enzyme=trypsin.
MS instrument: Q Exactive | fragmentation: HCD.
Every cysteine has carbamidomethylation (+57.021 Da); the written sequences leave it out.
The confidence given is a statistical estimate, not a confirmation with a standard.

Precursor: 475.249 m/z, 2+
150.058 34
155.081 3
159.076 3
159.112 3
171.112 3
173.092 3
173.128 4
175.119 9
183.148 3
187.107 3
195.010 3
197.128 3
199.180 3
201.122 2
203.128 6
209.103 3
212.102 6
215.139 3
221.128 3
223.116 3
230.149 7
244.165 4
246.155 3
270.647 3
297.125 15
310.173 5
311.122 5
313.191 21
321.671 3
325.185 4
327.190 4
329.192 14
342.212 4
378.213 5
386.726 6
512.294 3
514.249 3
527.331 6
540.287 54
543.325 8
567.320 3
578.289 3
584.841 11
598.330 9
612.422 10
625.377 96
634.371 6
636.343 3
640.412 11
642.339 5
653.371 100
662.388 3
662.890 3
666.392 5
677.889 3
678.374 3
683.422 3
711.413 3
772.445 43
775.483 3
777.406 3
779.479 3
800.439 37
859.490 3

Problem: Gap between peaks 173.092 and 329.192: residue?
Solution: The gap is 156.100, which matches arginine (R), residue mass 156.101.

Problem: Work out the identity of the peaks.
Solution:
150.058  y1
155.081  b2-H2O
173.092  b2
212.102  internal PN
270.647  b5(2+)
297.125  y2
325.185  internal PNL
327.190  b6(2+)
329.192  b3
512.294  a5
540.287  b5
625.377  a6
636.343  b6-NH3
653.371  b6
772.445  a7
777.406  y6
800.439  b7

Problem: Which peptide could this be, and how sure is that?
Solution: ATRPNLFM, probability 99%